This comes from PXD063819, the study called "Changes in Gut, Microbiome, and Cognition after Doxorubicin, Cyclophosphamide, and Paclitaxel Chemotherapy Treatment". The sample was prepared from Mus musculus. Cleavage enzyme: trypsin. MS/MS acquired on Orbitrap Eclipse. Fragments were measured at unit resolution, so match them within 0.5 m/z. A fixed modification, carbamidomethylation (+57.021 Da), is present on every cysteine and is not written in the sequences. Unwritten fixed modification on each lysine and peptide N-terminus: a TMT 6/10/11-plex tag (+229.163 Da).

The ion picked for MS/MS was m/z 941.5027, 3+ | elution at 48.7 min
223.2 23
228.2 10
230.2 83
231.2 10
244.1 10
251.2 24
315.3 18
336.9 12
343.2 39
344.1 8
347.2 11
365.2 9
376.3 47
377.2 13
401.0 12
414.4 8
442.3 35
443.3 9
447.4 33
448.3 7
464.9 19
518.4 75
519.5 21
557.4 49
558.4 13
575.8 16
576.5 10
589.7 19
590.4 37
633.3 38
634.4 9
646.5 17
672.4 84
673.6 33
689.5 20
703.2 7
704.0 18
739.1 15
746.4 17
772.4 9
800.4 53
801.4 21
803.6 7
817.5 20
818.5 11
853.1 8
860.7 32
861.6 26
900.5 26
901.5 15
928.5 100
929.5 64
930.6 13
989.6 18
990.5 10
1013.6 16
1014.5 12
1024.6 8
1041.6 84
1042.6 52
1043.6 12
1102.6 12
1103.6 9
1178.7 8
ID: LVDDQQLHLNAEDIENLDAAK
Confidence: 0.99
Competing matches: nothing close
Modified residues: only the fixed ones
Elemental formula: C116[13C]8H202N30[15N]2O42
Calculated monoisotopic mass: 2821.4863 Da
Mass error: -0.0 ppm
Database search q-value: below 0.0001
Protein: Endoplasmic reticulum resident protein 27 (Erp27, Q9D8U3)
Protein's organism: Mus musculus
Order not shown by the fragments: none
Marked peaks:
223.2 23 ?
228.2 10 ?
230.2 83 ?
231.2 10 ?
244.1 10 ?
251.2 24 ?
315.3 18 a1
336.9 12 ?
343.2 39 b1
344.1 8 ?
347.2 11 ?
365.2 9 ?
376.3 47 y1
377.2 13 y1 M+1
401.0 12 ?
414.4 8 a2
442.3 35 b2
443.3 9 b2 M+1
447.4 33 y2
448.3 7 y2 M+1
464.9 19 ?
518.4 75 y3
519.5 21 y3 M+1
557.4 49 b3
558.4 13 b3 M+1
575.8 16 ?
576.5 10 ?
589.7 19 ?
590.4 37 ?
633.3 38 y4
634.4 9 y4 M+1
646.5 17 b9 2+
672.4 84 b4
673.6 33 ?
689.5 20 ?
703.2 7 b10 2+
704.0 18 ?
739.1 15 b11 2+
746.4 17 y5
772.4 9 a5
800.4 53 b5
801.4 21 b5 M+1
803.6 7 b12 2+
817.5 20 ?
818.5 11 ?
853.1 8 ?
860.7 32 y6
861.6 26 ?
900.5 26 a6
901.5 15 ?
928.5 100 b6
929.5 64 b6 M+1
930.6 13 ?
989.6 18 y7
990.5 10 y7 M+1
1013.6 16 a7
1014.5 12 ?
1024.6 8 b7-NH3
1041.6 84 b7
1042.6 52 b7 M+1
1043.6 12 ?
1102.6 12 y8
1103.6 9 y8 M+1
1178.7 8 b8